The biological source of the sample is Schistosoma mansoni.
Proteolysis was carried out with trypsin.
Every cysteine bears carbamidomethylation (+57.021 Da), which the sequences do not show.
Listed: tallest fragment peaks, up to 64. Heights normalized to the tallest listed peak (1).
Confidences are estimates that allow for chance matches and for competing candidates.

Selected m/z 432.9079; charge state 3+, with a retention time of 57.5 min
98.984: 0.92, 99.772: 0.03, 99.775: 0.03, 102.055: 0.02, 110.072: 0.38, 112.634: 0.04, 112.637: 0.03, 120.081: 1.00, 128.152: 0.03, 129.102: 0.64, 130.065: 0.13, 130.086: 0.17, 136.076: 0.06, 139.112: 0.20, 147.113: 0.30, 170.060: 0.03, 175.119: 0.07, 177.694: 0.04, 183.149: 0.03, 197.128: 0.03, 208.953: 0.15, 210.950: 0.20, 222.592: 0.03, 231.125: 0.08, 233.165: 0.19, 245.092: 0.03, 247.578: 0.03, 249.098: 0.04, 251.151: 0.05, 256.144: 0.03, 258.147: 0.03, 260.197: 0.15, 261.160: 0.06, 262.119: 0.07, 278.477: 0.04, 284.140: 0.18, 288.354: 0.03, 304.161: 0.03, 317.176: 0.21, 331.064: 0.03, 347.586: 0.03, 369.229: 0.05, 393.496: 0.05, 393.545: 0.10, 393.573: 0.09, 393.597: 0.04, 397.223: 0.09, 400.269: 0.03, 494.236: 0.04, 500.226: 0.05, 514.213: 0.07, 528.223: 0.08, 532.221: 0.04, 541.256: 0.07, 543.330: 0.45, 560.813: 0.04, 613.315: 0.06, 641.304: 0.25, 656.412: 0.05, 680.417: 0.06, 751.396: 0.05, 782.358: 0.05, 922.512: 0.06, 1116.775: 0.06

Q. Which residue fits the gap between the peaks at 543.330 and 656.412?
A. The observed gap, 113.082, agrees with the residue mass of leucine or isoleucine (L/I), 113.084.

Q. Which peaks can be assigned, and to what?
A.
147.113	y_1
260.197	y_2
543.330	y_4
656.412	y_5
922.512	y_7
261.160	b_2
641.304	b_5
129.102	y_1-H2O
130.086	y_1-NH3
233.165	a_2
397.223	internal LPW
494.236	internal NEHL
528.223	internal FNEH
102.055	E immonium
110.072	H immonium
120.081	F immonium

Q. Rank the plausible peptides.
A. IFNEHLPWLK, very high

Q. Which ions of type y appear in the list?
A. y1, y2, y4, y5 and y7.